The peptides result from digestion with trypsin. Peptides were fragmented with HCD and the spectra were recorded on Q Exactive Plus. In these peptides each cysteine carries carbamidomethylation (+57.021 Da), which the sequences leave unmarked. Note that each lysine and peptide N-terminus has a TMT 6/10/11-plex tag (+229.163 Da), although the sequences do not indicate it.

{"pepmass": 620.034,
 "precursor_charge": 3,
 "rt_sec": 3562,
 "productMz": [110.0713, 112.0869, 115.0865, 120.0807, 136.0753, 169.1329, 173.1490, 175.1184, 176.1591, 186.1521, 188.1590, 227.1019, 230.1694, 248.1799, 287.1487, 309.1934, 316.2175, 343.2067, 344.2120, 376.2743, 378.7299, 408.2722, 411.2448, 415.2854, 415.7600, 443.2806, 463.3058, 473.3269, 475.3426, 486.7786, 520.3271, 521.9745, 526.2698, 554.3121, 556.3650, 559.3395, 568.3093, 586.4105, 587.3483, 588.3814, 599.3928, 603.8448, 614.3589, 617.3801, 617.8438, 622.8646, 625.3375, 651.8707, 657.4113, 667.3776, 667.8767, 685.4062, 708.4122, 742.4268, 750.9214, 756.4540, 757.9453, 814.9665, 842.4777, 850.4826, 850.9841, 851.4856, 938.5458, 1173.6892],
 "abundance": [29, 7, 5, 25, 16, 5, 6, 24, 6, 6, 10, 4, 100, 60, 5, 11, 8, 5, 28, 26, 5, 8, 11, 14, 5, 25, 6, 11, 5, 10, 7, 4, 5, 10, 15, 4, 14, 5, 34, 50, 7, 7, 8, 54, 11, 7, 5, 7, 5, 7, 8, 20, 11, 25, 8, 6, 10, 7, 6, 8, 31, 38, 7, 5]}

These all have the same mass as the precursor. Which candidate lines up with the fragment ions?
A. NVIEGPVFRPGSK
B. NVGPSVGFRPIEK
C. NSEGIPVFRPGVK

Selected: A, NVIEGPVFRPGSK.

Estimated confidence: 99%
Peak assignments: 112.09 (imm(R-17)) | 120.08 (imm(F)) | 230.17 (intact tag) | 309.19 (y4(2+)) | 316.22 (a1) | 344.21 (b1) | 376.27 (y1) | 378.73 (y5-17(2+)) | 415.29 (a2) | 443.28 (b2) | 463.31 (y2) | 520.33 (y3) | 556.37 (b3) | 587.35 (y9(2+)) | 614.36 (precursor-17(3+)) | 617.38 (y4) | 651.87 (y10(2+)) | 657.41 (a4) | 685.41 (b4) | 708.41 (y11(2+)) | 742.43 (b5) | 756.45 (y5-17) | 757.95 (y12(2+)) | 938.55 (b7) | 1173.69 (y9)